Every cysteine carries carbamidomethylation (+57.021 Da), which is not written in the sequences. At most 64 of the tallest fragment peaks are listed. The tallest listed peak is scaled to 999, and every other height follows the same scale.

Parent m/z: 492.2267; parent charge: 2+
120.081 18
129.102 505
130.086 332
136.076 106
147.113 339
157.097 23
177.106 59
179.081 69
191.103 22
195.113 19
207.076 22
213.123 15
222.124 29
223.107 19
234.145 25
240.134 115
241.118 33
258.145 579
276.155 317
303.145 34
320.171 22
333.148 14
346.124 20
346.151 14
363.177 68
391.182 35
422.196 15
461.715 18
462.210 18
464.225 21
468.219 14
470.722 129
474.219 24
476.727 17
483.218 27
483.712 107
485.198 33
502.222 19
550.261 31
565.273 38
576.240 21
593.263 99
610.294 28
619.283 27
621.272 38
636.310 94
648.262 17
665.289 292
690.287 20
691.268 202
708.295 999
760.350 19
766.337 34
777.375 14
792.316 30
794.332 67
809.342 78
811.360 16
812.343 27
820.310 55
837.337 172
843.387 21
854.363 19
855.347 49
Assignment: [+43.0058]-YRTEDEK [fairly confident]
Modifications: carbamylation on the N-terminus
Monoisotopic mass: 982.4356 Da
Intensity explained: 75%
Labelled peaks: y1 (147.113); y2 (276.155); y3 (391.182); y5 (621.272); y6 (777.375); b1 (207.076); b2 (363.177); b3 (464.225); b4 (593.263); b5 (708.295); b6 (837.337); y1-H2O (129.102); y1-NH3 (130.086); y2-H2O (258.145); y6-NH3 (760.350); b2-NH3 (346.151); b4-NH3 (576.240); b5-H2O (690.287); b5-NH3 (691.268); b6-NH3 (820.310); a1 (179.081); a4 (565.273); a6 (809.342); parent-H2O(2+) (483.218); parent-NH3(2+) (483.712); TED internal (346.124); RTED internal (502.222); Imm-Y (136.076)

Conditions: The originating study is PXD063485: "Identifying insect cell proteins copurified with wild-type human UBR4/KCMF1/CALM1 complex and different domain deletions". Sample source (organism): Trichoplusia ni. Sample conditions: strain: High Five cells; material: purified recombinant human UBR4/KCMF1/CALM1 complex with copurified insect proteins; extract: HisTrap affinity and size-exclusion purification. Proteolysis was carried out with trypsin. Instrument = Orbitrap Exploris 480; fragmentation = HCD.